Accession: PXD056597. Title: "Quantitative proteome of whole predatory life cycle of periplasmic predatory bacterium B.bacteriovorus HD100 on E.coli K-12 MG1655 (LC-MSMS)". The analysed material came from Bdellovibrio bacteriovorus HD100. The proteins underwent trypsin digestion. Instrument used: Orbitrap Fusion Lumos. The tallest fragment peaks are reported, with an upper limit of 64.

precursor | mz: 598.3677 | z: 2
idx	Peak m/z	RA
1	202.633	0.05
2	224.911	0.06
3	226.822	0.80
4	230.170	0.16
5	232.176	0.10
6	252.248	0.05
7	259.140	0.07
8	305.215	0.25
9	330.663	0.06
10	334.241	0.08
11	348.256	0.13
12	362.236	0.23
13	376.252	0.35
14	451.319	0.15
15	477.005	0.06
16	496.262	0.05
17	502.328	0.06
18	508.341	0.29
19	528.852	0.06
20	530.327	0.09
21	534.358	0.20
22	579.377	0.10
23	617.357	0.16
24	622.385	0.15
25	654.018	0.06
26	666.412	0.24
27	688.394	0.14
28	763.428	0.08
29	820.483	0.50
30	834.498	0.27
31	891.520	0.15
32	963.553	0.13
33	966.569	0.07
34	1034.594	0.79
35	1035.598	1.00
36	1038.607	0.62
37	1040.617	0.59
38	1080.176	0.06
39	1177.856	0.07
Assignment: [TMTpro]-GPASAGK[TMTpro] (near certain)
Error: -0.8 ppm | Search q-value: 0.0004 | Stretches of unproven order: P2-A3
Marked peaks: 305.215 = intact tag; 334.241 = a1+; 362.236 = b1+; 451.319 = y1+; 502.328 = a3+; 508.341 = y2+; 530.327 = b3+; 579.377 = y3+; 617.357 = b4+; 666.412 = y4+; 688.394 = b5+; 834.498 = y6+